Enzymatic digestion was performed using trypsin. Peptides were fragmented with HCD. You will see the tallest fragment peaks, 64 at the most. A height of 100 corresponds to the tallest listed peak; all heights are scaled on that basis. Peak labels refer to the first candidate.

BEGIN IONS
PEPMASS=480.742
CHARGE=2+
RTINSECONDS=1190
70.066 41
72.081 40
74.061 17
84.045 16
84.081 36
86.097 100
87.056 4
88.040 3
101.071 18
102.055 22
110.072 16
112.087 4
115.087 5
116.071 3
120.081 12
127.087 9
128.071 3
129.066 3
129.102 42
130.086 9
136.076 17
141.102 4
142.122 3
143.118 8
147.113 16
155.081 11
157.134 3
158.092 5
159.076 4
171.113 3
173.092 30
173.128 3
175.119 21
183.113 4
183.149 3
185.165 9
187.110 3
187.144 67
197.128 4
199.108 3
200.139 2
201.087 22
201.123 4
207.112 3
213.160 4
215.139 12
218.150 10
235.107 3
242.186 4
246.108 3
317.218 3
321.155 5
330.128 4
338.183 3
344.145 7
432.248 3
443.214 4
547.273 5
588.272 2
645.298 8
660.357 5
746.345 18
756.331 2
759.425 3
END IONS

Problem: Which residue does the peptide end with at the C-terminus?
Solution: The residue is arginine (R).

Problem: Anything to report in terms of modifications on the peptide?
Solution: The answer is no.

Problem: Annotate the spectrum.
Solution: 86.097 is immonium L/I, 187.144 is a2, 175.119 is y1, 746.345 is y6, 136.076 is immonium Y, 74.061 is a1, 215.139 is b2, 645.298 is y5, 158.092 is y1-NH3, 321.155 is y2-NH3, 112.087 is immonium R-NH3, 197.128 is b2-H2O, 246.108 is internal TGS, 338.183 is y2, 588.272 is y4

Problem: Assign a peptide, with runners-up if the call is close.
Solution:
#1 TLTGSYYR 0.99
Looks chimeric with: AEVIDDVAK, charge 2, m/z 480.26; its peaks: 147.113 is y1, 201.087 is b2, 218.150 is y2, 317.218 is y3, 432.248 is y4, 547.273 is y5, 660.357 is y6, 759.425 is y7